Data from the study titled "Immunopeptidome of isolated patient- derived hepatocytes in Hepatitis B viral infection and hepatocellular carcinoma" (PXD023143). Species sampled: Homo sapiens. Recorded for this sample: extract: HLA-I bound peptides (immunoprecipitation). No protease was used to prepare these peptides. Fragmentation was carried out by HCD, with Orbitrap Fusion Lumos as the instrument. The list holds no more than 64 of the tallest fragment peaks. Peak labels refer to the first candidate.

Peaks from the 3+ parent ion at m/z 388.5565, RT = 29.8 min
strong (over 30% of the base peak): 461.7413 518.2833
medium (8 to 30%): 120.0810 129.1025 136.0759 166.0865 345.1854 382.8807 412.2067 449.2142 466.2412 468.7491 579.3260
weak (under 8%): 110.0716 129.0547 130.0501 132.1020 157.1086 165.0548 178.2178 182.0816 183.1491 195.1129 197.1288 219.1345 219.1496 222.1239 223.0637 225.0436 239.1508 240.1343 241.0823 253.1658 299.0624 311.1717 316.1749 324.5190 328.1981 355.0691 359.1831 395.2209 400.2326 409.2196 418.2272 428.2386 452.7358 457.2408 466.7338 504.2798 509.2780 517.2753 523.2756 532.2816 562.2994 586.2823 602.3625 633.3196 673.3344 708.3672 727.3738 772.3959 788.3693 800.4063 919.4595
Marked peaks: y1 +L at 132.10, y2 +S at 219.13, y4 +RE at 504.28, y5 +E at 633.32, y7^2 +FR at 468.75, y8^2 +V at 518.28, y6-NH3 at 772.40, y7-NH3 at 919.46, y8-H2O^2 at 509.28, b6-NH3^2 at 400.23, parent-NH3^3 at 382.88, immonium F at 120.08
Leading candidate: KVFRERESL (0.99)
Error: +1.6 ppm
Intensity explained: 37%
Cleavages seen: 6 of 8
Source protein: Stomatin-like protein 2, mitochondrial (STOML2, Q9UJZ1)
Taxon: Homo sapiens
Neutral mass: 1162.648 Da
Residues whose order the peaks leave open: F3-R4, R6-E7